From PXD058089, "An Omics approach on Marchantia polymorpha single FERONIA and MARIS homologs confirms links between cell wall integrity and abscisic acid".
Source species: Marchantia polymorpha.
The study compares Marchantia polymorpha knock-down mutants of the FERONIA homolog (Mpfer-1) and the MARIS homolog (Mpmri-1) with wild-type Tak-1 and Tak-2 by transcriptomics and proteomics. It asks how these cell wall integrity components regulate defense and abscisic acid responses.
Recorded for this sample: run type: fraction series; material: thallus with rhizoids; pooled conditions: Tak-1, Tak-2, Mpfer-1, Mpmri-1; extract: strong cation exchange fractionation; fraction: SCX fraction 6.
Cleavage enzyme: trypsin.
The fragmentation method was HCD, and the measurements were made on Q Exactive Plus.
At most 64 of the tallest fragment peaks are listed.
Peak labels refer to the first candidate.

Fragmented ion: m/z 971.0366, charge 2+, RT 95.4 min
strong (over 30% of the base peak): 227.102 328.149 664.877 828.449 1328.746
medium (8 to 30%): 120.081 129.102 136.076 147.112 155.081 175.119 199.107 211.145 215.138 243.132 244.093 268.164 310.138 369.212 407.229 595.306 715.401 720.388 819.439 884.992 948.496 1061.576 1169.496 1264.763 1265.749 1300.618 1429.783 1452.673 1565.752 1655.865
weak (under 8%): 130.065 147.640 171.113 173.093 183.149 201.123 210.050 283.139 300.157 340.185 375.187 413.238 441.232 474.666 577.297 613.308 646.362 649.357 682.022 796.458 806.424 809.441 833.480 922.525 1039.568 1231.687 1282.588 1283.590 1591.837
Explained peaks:
ion	m/z
y1	147.112
y3	407.229
y5	649.357
y6	720.388
y7	833.480
y8	948.496
y9	1061.576
y11	1231.687
y12	1328.746
y12^2	664.877
y13	1429.783
y13^2	715.401
y15	1655.865
y15^2	828.449
y16^2	884.992
b2	173.093
b6	613.308
y1-H2O	129.102
y15-H2O^2	819.439
b2-H2O	155.081
b3-H2O	268.164
b6-H2O	595.306
internal GL	171.113
internal LP-CO	183.149
internal TP	199.107
internal LP	211.145
internal TL	215.138
internal PE	227.102
internal EI	243.132
internal DLA	300.157
internal PET-H2O	310.138
internal PET	328.149
internal LPE	340.185
internal TPGL	369.212
internal LDLA	413.238
internal TLPE	441.232
Assignment: ATLPETPGLLDLAEIM[+15.9949]IK
Certainty: high
Calculated mass: 1940.0540 Da | Matched intensity: 73% | Observed mass: 1940.059 Da | Residues the ladder does not order: A1-T2, P4-E5, G8-L9, E14-I15, M16-I17